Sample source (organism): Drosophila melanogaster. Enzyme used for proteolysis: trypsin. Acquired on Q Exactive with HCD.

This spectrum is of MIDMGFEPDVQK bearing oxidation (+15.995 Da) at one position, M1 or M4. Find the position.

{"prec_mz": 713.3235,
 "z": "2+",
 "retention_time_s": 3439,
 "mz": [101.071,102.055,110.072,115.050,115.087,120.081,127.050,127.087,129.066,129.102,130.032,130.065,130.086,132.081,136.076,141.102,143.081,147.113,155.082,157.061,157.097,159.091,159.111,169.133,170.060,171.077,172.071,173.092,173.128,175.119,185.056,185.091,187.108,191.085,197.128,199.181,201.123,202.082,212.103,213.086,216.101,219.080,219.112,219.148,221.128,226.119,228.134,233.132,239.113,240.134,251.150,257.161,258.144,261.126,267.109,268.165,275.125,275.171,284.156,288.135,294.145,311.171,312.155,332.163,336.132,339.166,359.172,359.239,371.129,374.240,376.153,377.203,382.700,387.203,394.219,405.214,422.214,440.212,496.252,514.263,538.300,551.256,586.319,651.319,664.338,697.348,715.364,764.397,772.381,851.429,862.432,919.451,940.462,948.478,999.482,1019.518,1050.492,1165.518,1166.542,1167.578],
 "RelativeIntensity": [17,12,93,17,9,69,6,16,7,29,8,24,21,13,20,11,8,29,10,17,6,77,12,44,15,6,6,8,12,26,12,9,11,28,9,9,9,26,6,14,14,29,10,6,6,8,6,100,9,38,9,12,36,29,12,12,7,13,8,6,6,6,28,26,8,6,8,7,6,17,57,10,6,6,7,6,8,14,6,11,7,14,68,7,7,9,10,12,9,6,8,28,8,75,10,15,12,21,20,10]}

Judged by b2 at 261.126, b3 at 376.153 and y10 at 1165.518, the fit is to M1 and not to M4. The modification is placed on M1, which gives M(ox)IDMGFEPDVQK.

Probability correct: 0.99
Peak assignments:
101.071: imm Q
102.055: imm E
120.081: imm F
129.102: y1-H2O
130.086: y1-NH3
147.113: y1
197.128: b2-CH4SO
233.132: a2
257.161: y2-H2O
258.144: y2-NH3
261.126: b2
275.171: y2
312.155: b3-CH4SO
374.240: y3
376.153: b3
440.212: internal PDVQ
586.319: y5
697.348: y6-H2O
715.364: y6
862.432: y7
919.451: y8
1050.492: y9
1165.518: y10